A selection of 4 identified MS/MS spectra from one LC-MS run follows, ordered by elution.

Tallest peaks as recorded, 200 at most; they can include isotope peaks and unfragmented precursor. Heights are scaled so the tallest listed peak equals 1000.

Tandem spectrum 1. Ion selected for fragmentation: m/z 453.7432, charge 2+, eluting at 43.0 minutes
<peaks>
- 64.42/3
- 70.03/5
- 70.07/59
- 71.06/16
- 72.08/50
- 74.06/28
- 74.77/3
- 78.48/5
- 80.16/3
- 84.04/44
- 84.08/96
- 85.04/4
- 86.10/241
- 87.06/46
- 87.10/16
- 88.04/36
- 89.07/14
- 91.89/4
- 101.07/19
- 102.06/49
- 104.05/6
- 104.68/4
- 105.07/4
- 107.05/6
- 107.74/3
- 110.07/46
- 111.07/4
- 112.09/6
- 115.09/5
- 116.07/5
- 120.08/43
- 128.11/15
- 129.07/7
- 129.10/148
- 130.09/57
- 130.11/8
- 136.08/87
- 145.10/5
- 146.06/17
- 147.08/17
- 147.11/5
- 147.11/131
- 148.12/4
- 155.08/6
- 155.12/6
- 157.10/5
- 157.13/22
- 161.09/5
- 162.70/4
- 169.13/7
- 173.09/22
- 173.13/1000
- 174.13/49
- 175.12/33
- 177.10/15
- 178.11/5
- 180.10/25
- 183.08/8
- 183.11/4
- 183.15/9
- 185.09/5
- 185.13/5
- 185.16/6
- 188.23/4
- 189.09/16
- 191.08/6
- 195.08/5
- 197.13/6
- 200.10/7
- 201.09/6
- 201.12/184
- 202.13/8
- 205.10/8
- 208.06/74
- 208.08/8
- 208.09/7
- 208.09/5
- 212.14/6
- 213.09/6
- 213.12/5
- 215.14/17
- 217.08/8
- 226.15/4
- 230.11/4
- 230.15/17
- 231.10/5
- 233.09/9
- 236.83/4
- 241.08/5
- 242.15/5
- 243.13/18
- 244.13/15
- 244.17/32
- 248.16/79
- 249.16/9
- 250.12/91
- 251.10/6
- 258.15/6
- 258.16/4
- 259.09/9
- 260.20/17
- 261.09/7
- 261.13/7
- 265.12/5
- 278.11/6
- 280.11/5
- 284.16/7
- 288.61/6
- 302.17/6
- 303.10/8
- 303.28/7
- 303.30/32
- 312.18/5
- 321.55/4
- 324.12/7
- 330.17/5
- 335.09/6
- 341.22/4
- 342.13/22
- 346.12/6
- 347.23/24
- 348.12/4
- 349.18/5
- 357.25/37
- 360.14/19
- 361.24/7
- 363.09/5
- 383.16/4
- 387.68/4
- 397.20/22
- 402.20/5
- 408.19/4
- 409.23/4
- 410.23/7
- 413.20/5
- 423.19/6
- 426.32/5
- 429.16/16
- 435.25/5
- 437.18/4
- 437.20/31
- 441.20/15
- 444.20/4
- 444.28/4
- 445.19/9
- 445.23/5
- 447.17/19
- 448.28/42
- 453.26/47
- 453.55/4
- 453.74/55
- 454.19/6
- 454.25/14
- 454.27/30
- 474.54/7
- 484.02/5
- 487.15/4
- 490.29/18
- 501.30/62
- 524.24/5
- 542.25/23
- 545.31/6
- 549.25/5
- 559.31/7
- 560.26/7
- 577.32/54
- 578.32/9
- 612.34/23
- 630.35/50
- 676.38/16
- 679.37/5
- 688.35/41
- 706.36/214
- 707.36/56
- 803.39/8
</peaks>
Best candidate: SLEETVTK [near certain, 99%]
Calculated monoisotopic mass: 905.4706 Da | Source protein: Centromere-associated protein E (Cenpe, Q6RT24)
Explained peaks: 147.11 is y1; 248.16 is y2; 347.23 is y3; 448.28 is y4; 577.32 is y5; 706.36 is y6; 410.23 is y7++; 201.12 is b2; 330.17 is b3; 560.26 is b5; 129.10 is y1-H2O; 130.09 is y1-NH3; 230.15 is y2-H2O; 559.31 is y5-H2O; 688.35 is y6-H2O; 183.11 is b2-H2O; 441.20 is b4-H2O; 542.25 is b5-H2O; 173.13 is a2; 302.17 is a3; 453.74 is precursor++; 213.09 is int ET-H2O; 215.14 is int LE-CO; 231.10 is int ET; 241.08 is int EE-H2O; 243.13 is int LE; 259.09 is int EE; 342.13 is int EET-H2O; 360.14 is int EET; 72.08 is imm V; 74.06 is imm T; 84.04 is imm E-H2O; 84.08 is imm K-NH3; 86.10 is imm L/I; 102.06 is imm E; 87.10 is imm L/I isotope; 130.11 is y1-H2O isotope; 148.12 is y1 isotope; 174.13 is a2 isotope; 202.13 is b2 isotope; 249.16 is y2 isotope; 454.25 is precursor++ isotope; 578.32 is y5 isotope; 707.36 is y6 isotope

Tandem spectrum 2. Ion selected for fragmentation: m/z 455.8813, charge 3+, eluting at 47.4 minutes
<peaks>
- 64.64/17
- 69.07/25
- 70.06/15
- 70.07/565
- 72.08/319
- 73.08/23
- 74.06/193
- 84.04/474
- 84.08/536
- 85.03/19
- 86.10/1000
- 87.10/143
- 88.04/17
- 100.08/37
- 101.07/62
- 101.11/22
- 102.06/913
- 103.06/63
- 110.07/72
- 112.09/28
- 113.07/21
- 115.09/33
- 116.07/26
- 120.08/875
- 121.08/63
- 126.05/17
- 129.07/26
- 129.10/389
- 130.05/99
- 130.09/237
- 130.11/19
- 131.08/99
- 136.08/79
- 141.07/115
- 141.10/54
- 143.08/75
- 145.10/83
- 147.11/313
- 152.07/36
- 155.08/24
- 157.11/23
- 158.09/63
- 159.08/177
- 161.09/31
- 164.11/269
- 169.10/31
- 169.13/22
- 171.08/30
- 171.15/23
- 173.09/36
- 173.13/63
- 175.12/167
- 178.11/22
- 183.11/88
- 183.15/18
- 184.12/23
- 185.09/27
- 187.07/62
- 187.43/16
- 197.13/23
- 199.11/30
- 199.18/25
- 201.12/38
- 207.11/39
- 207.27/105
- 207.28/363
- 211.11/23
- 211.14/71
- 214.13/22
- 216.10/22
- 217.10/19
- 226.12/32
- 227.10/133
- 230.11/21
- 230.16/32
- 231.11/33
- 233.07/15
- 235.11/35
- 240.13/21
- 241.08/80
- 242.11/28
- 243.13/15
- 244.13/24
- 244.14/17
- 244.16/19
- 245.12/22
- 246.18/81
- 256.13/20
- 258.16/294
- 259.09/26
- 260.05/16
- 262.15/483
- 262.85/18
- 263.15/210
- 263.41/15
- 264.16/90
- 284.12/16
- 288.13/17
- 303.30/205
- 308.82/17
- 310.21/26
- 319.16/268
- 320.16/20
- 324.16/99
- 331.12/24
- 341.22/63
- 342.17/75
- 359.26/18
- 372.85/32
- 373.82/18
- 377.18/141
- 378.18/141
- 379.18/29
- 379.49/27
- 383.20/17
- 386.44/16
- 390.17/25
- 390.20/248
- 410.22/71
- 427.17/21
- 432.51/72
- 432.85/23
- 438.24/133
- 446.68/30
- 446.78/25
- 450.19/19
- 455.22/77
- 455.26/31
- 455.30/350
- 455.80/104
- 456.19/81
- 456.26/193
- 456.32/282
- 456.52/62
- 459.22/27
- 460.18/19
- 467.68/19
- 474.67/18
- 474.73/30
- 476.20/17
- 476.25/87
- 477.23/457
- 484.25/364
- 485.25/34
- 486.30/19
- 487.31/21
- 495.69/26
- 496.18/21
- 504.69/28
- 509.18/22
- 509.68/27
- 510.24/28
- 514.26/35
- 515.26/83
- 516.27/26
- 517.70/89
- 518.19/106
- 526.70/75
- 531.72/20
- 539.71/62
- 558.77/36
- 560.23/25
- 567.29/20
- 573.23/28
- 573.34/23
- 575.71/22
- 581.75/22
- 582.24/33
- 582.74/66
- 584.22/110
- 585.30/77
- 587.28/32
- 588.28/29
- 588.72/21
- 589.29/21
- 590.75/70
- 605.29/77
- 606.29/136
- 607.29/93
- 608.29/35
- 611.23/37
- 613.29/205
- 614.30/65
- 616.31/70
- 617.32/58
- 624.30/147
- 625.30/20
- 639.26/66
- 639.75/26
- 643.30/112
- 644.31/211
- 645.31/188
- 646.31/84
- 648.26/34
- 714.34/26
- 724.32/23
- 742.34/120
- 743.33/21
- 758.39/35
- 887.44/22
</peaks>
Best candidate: RTPEEEFSAGDK [near certain, 99%]
Calculated monoisotopic mass: 1364.6208 Da | Source protein: Ankyrin repeat domain-containing protein 11 (Ankrd11, E9Q4F7)
Explained peaks: 147.11 is y1; 74.06 is y1++; 319.16 is y3; 390.20 is y4; 477.23 is y5; 624.30 is y6; 377.18 is y7++; 258.16 is b2; 178.11 is b3++; 484.25 is b4; 613.29 is b5; 742.34 is b6; 129.10 is y1-H2O; 130.09 is y1-NH3; 244.13 is y2-H2O; 459.22 is y5-H2O; 230.11 is y5-H2O++; 606.29 is y6-H2O; 724.32 is b6-H2O; 230.16 is a2; 456.26 is a4; 585.30 is a5; 714.34 is a6; 216.10 is int SAG; 331.12 is int SAGD; 70.07 is imm P; 84.04 is imm E-H2O; 84.08 is imm K-NH3; 88.04 is imm D; 101.11 is imm K; 102.06 is imm E; 112.09 is imm R-NH3; 120.08 is imm F; 103.06 is imm E isotope; 121.08 is imm F isotope; 130.11 is y1-H2O isotope; 320.16 is y3 isotope; 485.25 is b4 isotope; 607.29 is y6-H2O isotope; 608.29 is y6-H2O 2nd isotope; 614.30 is b5 isotope; 625.30 is y6 isotope

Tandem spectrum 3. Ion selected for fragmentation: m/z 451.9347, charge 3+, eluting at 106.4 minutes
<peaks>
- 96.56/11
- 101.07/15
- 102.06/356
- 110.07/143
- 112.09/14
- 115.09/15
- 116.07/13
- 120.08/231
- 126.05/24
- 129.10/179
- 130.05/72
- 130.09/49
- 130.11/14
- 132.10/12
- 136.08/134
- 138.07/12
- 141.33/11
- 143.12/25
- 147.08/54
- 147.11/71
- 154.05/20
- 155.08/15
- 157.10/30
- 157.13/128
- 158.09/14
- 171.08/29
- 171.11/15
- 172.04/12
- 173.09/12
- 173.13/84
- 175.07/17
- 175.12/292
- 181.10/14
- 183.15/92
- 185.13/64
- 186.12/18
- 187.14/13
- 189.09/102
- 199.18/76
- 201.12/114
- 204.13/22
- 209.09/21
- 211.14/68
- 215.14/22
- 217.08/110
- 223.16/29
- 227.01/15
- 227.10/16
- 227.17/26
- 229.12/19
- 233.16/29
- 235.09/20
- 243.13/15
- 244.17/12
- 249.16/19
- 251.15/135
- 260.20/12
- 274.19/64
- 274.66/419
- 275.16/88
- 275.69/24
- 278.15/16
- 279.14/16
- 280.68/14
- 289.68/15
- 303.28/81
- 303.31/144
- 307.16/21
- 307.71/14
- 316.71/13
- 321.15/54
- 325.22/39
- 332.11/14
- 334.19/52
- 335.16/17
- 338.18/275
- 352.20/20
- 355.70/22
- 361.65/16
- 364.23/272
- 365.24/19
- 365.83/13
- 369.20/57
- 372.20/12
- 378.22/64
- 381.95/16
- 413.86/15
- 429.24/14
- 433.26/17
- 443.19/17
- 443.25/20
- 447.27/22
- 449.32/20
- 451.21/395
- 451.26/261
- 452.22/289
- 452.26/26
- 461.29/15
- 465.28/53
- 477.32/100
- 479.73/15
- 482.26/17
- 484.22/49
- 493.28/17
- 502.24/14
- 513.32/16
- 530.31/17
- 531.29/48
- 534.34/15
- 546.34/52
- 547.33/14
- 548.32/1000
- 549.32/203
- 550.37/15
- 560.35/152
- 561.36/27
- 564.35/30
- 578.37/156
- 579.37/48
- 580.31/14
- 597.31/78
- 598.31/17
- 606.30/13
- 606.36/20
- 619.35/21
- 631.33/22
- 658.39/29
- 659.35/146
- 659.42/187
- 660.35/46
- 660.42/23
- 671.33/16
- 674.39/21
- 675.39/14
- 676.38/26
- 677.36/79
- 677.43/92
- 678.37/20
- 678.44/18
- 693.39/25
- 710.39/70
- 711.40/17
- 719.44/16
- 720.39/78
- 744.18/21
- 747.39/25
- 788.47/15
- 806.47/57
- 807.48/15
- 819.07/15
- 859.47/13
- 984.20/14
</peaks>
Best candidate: LIHITVEPLYR [near certain, 99%]
Calculated monoisotopic mass: 1352.7816 Da | Source protein: THO complex subunit 2 (Thoc2, B1AZI6)
Explained peaks: 175.12 is y1; 338.18 is y2; 548.32 is y4; 274.66 is y4++; 677.36 is y5; 227.17 is b2; 364.23 is b3; 477.32 is b4; 578.37 is b5; 289.68 is b5++; 677.43 is b6; 806.47 is b7; 158.09 is y1-NH3; 321.15 is y2-NH3; 433.26 is y3-H2O; 530.31 is y4-H2O; 531.29 is y4-NH3; 659.35 is y5-H2O; 859.47 is y7-H2O; 560.35 is b5-H2O; 280.68 is b5-H2O++; 659.42 is b6-H2O; 788.47 is b7-H2O; 199.18 is a2; 449.32 is a4; 173.13 is int TV-CO; 183.15 is int PL-CO; 187.14 is int IT-CO; 201.12 is int TV; 209.09 is int EP-H2O; 211.14 is int PL; 215.14 is int IT; 223.16 is int IH-CO; 227.10 is int EP; 229.12 is int VE; 251.15 is int IH; 334.19 is int HIT-H2O; 352.20 is int HIT; 443.25 is int ITVE; 451.26 is int HITV; 465.28 is int IHIT; 102.06 is imm E; 110.07 is imm H; 112.09 is imm R-NH3; 136.08 is imm Y; 275.16 is y4++ isotope; 365.24 is b3 isotope; 549.32 is y4 isotope; 561.36 is b5-H2O isotope; 579.37 is b5 isotope; 660.35 is y5-H2O isotope; 660.42 is b6-H2O isotope; 678.37 is y5 isotope; 678.44 is b6 isotope; 807.48 is b7 isotope

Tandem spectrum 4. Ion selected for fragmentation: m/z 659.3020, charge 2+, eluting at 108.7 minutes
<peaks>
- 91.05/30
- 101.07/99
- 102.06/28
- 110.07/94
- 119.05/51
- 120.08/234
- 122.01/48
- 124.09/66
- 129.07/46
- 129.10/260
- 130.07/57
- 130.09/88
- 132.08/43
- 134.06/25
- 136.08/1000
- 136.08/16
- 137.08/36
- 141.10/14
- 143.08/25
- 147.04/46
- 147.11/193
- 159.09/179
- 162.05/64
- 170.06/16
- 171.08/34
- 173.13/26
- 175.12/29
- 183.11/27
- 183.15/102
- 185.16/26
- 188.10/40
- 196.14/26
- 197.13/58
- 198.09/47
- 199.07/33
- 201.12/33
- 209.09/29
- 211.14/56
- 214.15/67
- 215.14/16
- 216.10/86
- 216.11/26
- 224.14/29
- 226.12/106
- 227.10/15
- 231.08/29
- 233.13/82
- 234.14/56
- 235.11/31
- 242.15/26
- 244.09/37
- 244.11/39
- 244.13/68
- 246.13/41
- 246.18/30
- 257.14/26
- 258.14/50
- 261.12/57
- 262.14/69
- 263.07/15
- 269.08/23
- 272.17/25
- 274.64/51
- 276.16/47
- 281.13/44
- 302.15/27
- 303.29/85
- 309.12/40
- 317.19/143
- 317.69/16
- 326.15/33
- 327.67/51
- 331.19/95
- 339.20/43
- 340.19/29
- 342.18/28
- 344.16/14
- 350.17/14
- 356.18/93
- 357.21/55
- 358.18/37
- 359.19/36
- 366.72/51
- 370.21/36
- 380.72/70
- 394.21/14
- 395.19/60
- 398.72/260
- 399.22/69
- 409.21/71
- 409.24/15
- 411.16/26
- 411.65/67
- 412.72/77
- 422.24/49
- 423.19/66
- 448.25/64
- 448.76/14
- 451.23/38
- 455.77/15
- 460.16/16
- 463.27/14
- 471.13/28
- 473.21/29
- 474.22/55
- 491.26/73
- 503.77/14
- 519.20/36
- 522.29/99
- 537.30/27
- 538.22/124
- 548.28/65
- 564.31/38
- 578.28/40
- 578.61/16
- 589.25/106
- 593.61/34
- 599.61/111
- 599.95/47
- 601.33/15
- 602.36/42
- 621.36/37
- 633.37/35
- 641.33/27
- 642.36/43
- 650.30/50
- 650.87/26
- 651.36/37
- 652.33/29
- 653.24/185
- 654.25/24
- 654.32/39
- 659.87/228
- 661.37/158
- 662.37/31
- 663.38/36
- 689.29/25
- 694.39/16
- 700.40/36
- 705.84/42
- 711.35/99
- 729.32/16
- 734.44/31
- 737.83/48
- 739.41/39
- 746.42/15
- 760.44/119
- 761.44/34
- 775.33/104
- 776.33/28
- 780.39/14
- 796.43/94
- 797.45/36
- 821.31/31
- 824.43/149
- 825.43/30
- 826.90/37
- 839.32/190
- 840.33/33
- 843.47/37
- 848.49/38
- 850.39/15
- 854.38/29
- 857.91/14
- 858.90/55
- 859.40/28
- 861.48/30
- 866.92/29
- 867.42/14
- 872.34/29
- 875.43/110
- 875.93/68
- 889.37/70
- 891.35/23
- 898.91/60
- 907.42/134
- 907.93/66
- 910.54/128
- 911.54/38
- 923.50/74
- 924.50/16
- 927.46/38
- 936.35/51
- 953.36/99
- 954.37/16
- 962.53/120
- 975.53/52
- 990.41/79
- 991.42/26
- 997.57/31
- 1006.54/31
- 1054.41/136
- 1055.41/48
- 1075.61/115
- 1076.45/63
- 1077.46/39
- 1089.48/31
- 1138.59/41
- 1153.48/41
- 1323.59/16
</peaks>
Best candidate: QLC(+45.99)FQDQYVK [very likely, 90%]
Calculated monoisotopic mass: 1316.5893 Da | Source protein: Gem-associated protein 5 (Gemin5, Q8BX17)
Explained peaks: 147.11 is y1; 246.18 is y2; 409.24 is y3; 537.30 is y4; 652.33 is y5; 780.39 is y6; 927.46 is y7; 1076.45 is y8; 242.15 is b2; 538.22 is b4; 129.10 is y1-H2O; 130.09 is y1-NH3; 224.14 is b2-H2O; 891.35 is b7-H2O; 1054.41 is b8-H2O; 1153.48 is b9-H2O; 101.07 is a1; 214.15 is a2; 650.30 is precursor-H2O++; 120.08 is imm F; 136.08 is imm Y; 137.08 is imm Y isotope; 1055.41 is b8-H2O isotope; 1077.46 is y8 isotope
Another precursor seems to contribute: DKLNNLVLFDK (2+), giving 244.13 is b2; 262.14 is y2; 357.21 is b3; 409.21 is y3; 522.29 is y4; 621.36 is y5; 734.44 is y6; 797.45 is b7; 848.49 is y7; 910.54 is b8; 962.53 is y8; 1075.61 is y9

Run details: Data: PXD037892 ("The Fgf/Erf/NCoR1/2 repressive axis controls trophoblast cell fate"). The sample was obtained from Mus musculus. The sample: strain: TSGFP trophoblast stem cell line; material: trophoblast stem cells; genotype: Tbl1x-3xFlag overexpression; treatment: PD0325901; dose: 3 µM; extract: anti-FLAG co-immunoprecipitation of nuclear extract, on-bead digest; method: Q Exactive HF. Digestion enzyme: trypsin. Fragmentation: HCD.